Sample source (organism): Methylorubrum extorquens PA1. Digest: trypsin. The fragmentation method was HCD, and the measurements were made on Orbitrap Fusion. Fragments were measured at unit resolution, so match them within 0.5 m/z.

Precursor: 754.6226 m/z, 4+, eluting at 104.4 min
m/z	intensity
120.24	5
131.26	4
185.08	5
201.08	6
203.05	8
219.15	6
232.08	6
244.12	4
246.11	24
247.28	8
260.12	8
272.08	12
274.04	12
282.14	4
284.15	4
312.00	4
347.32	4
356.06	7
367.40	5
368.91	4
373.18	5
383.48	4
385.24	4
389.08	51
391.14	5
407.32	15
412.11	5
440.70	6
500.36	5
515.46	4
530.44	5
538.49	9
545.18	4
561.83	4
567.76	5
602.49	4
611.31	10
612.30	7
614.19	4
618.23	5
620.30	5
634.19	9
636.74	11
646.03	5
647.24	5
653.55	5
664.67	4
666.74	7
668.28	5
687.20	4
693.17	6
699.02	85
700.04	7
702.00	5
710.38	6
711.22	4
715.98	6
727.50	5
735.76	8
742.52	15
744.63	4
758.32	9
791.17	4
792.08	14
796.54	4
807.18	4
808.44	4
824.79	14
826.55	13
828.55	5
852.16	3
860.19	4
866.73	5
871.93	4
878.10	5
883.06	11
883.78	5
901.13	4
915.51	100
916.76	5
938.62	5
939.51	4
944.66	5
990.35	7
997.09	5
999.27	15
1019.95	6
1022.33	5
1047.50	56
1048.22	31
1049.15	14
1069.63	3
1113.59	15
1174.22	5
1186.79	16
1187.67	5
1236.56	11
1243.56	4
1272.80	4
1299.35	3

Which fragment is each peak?
244.12 is a3, 272.08 is b3, 385.24 is b4, 545.18 is b5, 611.31 is y5, 634.19 is y16+++, 699.02 is y18+++, 710.38 is y6, 758.32 is y13++, 824.79 is y21+++, 915.51 is y23+++, 938.62 is y8, 999.27 is y17++, 1047.50 is y18++, 1186.79 is y20++, 1236.56 is y21++

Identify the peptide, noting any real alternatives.
  DGVLC(+57.02)VFMPPVERADDYIDLVGHLER	99%

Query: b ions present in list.
b3, b4 and b5.

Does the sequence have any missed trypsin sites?
The count is 1, after R13.

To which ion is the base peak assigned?
The m/z 915.51 peak is y23+++, meaning the last 23 residues (LCVFMPPVERADDYIDLVGHLER), charge 3+.